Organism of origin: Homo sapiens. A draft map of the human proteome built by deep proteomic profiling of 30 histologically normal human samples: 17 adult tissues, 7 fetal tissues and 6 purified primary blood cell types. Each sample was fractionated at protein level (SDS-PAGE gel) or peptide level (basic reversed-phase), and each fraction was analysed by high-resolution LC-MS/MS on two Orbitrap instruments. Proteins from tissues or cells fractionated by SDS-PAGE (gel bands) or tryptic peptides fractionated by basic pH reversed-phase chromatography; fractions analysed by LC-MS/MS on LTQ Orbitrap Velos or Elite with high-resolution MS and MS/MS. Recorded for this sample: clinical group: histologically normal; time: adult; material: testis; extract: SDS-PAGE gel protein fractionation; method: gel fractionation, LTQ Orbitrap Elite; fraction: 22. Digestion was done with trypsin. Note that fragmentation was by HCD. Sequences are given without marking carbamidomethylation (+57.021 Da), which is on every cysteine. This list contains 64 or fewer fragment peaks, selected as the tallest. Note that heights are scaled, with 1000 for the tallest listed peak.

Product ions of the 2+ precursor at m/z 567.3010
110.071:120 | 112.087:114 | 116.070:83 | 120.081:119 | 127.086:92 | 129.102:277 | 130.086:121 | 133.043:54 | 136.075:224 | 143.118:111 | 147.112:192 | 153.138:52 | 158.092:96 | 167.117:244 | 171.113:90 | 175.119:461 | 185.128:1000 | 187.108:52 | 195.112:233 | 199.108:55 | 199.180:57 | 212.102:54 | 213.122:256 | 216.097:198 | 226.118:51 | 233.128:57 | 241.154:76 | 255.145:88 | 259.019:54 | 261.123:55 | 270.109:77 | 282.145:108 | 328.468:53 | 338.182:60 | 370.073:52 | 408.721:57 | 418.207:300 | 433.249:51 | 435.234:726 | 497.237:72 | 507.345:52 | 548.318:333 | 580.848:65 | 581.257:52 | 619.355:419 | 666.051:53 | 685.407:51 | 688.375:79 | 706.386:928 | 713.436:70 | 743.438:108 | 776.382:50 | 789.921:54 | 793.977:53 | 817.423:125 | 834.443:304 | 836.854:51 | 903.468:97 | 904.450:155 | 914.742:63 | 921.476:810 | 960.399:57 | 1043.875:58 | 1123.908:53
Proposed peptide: (+42.01)-GLSQSALPYR, very high, 99%
Monoisotopic mass: 1132.5877 Da | Precursor error: -0.2 ppm | Share of listed intensity explained: 70% | Cleavages seen: 8 of 9 | From protein: Small ribosomal subunit protein uS15 (RPS13, P62277) | Position in protein: 10-19 | Species: Homo sapiens | Observed mass: 1132.587 Da
Ions assigned:
immonium R-NH3	112.087
immonium Y	136.075
y1-NH3	158.092
y1	175.119
a2	185.128
b2-H2O	195.112
b2	213.122
internal SQ	216.097
internal PY-CO	233.128
internal PY	261.123
b3-H2O	282.145
y2	338.182
y7-H2O++	408.721
y3-NH3	418.207
y3	435.234
b5-H2O	497.237
y4	548.318
y5	619.355
y6-H2O	688.375
y6	706.386
y7-NH3	817.423
y7	834.443
y8-H2O	903.468
y8-NH3	904.450
y8	921.476